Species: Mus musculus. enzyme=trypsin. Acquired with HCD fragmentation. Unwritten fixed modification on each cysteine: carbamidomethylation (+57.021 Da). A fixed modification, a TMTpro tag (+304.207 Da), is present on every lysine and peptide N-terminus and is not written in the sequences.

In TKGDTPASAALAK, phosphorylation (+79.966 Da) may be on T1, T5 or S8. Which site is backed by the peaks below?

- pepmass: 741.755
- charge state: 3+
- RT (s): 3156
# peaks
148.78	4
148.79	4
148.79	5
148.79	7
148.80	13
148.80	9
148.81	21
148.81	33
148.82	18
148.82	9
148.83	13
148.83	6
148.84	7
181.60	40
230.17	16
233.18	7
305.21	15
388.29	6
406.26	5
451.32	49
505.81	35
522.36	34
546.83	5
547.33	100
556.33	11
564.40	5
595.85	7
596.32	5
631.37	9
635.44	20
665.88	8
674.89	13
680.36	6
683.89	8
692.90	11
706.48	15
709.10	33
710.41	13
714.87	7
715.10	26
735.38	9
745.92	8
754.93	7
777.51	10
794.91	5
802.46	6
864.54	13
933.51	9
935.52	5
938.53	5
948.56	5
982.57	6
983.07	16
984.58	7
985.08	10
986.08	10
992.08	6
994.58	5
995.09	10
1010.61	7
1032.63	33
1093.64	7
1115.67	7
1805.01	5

T5 carries the modification: TKGDT(+79.97)PASAALAK. Modification at T5 explains b7(2+) at 680.36, y6 at 864.54 and y8 at 1032.63; modification at S8 does not. ion(s): b1 at 406.26, b4(2+) at 505.81 and b4 at 1010.61 | fits: T5 | does not fit: T1.

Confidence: firm
Peak assignments: 305.21 intact tag; 406.26 b1; 451.32 y1; 505.81 b4(2+); 522.36 y2; 547.33 b5-H3PO4(2+); 595.85 b6-H3PO4(2+); 596.32 b5(2+); 631.37 b7-H3PO4(2+); 635.44 y3; 674.89 b8-H3PO4(2+); 680.36 b7(2+); 706.48 y4; 709.10 p-H3PO4(3+); 710.41 b9-H3PO4(2+); 714.87 b8-H2O(2+); 745.92 b10-H3PO4(2+); 777.51 y5; 794.91 b10(2+); 802.46 b11-H3PO4(2+); 864.54 y6; 1010.61 b4; 1032.63 y8; 1093.64 b5-H3PO4; 1115.67 y9-H3PO4